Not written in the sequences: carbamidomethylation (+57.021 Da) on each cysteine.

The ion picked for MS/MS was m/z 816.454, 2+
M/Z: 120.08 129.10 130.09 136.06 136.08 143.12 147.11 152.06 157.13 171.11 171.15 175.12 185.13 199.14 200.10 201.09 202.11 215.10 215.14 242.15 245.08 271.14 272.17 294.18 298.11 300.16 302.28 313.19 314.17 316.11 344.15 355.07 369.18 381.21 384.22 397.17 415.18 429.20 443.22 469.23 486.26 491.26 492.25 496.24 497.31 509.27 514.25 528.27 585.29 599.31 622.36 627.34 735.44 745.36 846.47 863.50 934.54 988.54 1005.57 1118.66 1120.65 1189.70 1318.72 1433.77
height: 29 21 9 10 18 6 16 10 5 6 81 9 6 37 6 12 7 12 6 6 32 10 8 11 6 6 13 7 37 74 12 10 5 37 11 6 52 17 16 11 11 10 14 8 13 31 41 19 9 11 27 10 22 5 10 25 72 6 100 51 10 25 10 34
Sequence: VVDEAIAAQLLQSFK
Est. probability: 0.99
Elemental formula: C74H122N18O23
Share of listed intensity explained: 84%
Bond coverage: 13 of 14
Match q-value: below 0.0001
Protein's organism: Ectocarpus siliculosus
Peak annotations: 1005.57 -> y9+, 171.15 -> a2+, 316.11 -> internal-DEA, 934.54 -> y8+, 415.18 -> internal-VDEA, 1118.66 -> y10+, 514.25 -> b5+, 314.17 -> b3+, 381.21 -> y3+, 199.14 -> b2+, 1433.77 -> y13+, 245.08 -> internal-DE, 509.27 -> y4+, 120.08 -> Imm-F, 622.36 -> y5+, 1189.70 -> y11+, 863.50 -> y7+, 735.44 -> y6+, 129.10 -> y1-H2O+, 429.20 -> internal-DEAI, 443.22 -> b4+, 147.11 -> y1+, 492.25 -> y4-NH3+, 201.09 -> internal-EA, 215.10 -> internal-VD, 344.15 -> internal-VDE, 294.18 -> y2+, 384.22 -> internal-IAAQ, 486.26 -> a5+, 846.47 -> y7-NH3+, 627.34 -> b6+, 271.14 -> internal-AAQ, 491.26 -> y4-H2O+, 130.09 -> y1-NH3+, 496.24 -> b5-H2O+, 313.19 -> internal-AQL, 988.54 -> y9-NH3+, 298.11 -> internal-DEA-H2O, 242.15 -> internal-QL, 200.10 -> internal-AQ, 185.13 -> internal-AI, 157.13 -> internal-AI-CO

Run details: Sample source (organism): Ectocarpus siliculosus. Digestion protease: trypsin. Fragmentation by HCD; spectra measured on Q Exactive HF-X.